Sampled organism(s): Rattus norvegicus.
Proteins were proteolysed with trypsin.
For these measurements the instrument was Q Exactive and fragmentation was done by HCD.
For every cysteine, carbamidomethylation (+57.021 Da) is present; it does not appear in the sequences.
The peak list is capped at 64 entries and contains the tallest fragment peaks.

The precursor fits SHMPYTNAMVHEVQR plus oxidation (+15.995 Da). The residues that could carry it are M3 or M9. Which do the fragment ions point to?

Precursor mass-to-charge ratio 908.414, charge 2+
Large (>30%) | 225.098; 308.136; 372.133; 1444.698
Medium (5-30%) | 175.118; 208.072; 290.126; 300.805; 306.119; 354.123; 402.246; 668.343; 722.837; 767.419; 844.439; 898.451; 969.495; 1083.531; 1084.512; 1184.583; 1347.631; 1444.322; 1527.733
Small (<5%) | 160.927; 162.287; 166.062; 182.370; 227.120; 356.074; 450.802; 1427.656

b3 at 372.133, y9 at 1083.531 and y12 at 1444.698 can be explained by M3 but not by M9. Localized to M3: SHM(ox)PYTNAMVHEVQR.

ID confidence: very strong
Peak identities: {"175.118": "y1", "225.098": "b2", "308.136": "b3-CH4SO", "354.123": "b3-H2O", "372.133": "b3", "402.246": "y3", "668.343": "y5", "767.419": "y6", "898.451": "y7", "969.495": "y8", "1083.531": "y9", "1184.583": "y10", "1347.631": "y11", "1427.656": "y12-NH3", "1444.698": "y12", "1527.733": "y13-CH4SO"}